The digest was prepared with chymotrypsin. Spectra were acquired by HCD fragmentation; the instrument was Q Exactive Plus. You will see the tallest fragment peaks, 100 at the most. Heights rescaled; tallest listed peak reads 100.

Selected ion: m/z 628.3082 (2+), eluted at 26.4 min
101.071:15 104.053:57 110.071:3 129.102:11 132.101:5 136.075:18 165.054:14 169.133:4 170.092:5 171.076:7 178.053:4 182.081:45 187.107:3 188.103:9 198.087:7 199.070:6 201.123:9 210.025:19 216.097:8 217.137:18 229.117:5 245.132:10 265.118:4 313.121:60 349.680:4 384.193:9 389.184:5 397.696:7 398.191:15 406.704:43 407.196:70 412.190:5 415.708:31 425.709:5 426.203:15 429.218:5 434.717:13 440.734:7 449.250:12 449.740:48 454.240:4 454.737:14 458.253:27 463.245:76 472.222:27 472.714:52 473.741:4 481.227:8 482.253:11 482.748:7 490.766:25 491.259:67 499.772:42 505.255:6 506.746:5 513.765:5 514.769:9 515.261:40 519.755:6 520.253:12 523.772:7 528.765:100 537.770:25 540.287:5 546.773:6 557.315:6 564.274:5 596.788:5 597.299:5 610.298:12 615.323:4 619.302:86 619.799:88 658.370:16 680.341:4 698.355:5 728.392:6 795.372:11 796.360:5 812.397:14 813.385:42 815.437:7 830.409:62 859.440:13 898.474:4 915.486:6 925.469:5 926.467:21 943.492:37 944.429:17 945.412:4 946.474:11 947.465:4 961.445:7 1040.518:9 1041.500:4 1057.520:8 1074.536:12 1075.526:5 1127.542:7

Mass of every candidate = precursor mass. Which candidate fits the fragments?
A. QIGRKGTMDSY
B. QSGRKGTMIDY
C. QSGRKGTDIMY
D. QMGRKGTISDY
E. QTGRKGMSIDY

It is C, QSGRKGTDIMY.

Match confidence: confident, 99%
Matched peaks: 528.765 b10-18^2+, 619.799 p-17^2+, 619.302 p-18^2+, 463.245 b9-18^2+, 407.196 b8-17^2+, 830.409 b8, 313.121 y2, 104.053 imm(M), 182.081 y1, 406.704 b8-18^2+, 813.385 b8-17, 943.492 b9, 415.708 b8^2+, 537.770 b10^2+, 926.467 b9-17, 136.075 imm(Y), 217.137 internal-IM-28, 426.203 y3, 101.071 a1, 812.397 b8-18, 1074.536 b10, 245.132 internal-IM, 1040.518 y9, 188.103 a2, 201.123 internal-DI-28, 216.097 b2, 198.087 b2-18, 1127.542 y10, 557.315 b5, 199.070 b2-17, 698.355 b7-17, 429.218 b4, 412.190 b4-17, 229.117 internal-DI, 564.274 y10^2+, 540.287 b5-17, 349.680 b7-17^2+